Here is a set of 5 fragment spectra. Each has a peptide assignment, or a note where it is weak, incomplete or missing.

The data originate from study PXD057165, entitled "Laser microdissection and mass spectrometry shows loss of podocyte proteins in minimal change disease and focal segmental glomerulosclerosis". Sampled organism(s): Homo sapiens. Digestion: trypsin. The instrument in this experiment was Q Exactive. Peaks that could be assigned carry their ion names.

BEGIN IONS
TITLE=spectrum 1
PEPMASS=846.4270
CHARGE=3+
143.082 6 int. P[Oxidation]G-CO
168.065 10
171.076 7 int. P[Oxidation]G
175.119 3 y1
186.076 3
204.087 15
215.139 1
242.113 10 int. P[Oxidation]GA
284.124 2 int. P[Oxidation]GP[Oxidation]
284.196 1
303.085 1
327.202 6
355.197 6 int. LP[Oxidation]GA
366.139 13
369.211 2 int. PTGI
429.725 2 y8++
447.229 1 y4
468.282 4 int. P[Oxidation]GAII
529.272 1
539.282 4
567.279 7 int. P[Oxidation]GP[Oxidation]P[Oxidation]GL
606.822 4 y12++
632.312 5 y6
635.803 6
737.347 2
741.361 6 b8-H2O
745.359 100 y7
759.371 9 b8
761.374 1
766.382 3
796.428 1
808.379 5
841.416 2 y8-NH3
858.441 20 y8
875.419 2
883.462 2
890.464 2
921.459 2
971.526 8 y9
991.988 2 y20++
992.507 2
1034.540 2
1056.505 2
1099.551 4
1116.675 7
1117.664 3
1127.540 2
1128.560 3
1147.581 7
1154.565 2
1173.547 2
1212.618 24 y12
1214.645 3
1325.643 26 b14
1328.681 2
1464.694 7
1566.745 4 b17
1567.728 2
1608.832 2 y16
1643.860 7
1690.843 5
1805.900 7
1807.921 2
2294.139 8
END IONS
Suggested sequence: GPTGIEGFP[Oxidation]GP[Oxidation]P[Oxidation]GLP[Oxidation]GAIIP[Oxidation]GQTGNR
Estimated probability: 40%
Close rivals: anything else (prob. 60%)

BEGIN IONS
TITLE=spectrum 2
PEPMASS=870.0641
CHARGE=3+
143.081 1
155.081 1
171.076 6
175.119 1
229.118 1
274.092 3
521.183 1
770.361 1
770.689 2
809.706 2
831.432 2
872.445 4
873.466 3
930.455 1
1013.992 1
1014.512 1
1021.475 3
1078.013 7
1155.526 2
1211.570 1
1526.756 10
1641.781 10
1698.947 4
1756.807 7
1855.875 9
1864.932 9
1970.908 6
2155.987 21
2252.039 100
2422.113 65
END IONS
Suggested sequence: unassigned

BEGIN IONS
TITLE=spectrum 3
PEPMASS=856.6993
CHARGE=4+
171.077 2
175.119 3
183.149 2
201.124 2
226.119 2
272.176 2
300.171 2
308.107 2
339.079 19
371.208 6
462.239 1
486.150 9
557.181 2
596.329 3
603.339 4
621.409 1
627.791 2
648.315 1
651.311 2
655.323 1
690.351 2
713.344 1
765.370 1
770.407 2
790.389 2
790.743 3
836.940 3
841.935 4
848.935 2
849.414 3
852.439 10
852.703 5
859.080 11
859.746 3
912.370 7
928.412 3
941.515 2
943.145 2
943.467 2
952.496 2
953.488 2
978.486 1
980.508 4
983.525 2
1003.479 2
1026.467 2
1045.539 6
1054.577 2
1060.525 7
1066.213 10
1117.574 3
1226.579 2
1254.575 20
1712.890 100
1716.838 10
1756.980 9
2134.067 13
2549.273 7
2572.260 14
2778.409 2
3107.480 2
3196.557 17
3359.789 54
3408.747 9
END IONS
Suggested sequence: unassigned

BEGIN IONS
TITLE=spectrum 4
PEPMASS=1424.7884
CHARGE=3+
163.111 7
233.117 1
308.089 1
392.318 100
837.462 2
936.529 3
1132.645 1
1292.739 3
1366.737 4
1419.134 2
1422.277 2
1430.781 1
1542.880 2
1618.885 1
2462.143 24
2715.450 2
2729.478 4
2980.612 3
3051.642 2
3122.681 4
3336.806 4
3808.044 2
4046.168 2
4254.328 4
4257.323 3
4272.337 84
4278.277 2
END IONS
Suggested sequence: no peptide assigned

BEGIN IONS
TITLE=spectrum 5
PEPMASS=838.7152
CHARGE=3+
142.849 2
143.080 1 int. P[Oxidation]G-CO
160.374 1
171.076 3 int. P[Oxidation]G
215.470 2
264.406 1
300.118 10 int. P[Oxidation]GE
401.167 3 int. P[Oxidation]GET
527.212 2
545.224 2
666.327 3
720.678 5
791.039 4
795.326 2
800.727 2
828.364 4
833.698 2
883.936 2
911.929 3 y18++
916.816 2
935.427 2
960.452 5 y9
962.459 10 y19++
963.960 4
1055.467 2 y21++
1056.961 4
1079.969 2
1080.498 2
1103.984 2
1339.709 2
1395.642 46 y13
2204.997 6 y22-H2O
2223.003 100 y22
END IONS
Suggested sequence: SGFP[Oxidation]GETGSP[Oxidation]GIP[Oxidation]GHQGEM[Oxidation]GPLGQR
Estimated probability: 30%
Close rivals: SGFP[Oxidation]GETGSP[Oxidation]GIP[Oxidation]GHQGEMGP[Oxidation]LGQR (prob. 5%); anything else (prob. 65%)
Too few site-determining ions to place the modification firmly.